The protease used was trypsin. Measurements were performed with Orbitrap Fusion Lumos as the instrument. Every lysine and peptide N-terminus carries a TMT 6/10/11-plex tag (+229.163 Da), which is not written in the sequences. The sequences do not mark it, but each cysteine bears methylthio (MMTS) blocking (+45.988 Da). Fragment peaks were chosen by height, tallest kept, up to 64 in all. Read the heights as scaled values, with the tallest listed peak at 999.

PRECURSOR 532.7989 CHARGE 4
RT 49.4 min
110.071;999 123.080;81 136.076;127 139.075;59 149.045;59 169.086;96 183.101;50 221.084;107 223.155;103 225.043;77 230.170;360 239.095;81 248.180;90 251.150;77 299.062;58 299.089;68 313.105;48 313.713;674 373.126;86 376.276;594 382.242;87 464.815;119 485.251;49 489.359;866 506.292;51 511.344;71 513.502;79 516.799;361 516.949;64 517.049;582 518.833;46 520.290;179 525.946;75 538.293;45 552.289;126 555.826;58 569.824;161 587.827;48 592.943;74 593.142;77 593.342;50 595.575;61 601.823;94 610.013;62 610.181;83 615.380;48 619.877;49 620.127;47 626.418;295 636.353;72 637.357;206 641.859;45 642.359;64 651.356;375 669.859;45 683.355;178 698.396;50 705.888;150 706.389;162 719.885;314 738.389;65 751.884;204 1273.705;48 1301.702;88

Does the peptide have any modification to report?
Yes, it bears oxidation on M3.

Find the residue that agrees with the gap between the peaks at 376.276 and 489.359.
The match is leucine or isoleucine (L/I): gap 113.083, residue mass 113.084.

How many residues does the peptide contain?
Its length is 14 residues.

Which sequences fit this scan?
EAM(+15.99)RIGAEVYHHLK
Match probability: 0.99

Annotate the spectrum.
[(110.07, "immonium H"), (489.36, "y2"), (313.71, "y3++"), (376.28, "y1"), (517.05, "p-CH4SO++++ isotope"), (516.80, "p-CH4SO++++"), (230.17, "cleaved tag"), (626.42, "y3"), (751.88, "b11++"), (683.36, "b10++"), (136.08, "immonium Y"), (552.29, "b8++"), (223.16, "internal-HL-CO"), (601.82, "b9++"), (1301.70, "b10-CH4SO"), (382.24, "y4++"), (251.15, "internal-HL"), (642.36, "y9++ isotope"), (698.40, "y10++"), (641.86, "y9++")]

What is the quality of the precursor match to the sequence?
Since the calculated m/z is 532.7989, the error works out to 0.0 ppm.

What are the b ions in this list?
b8, b9, b10 and b11.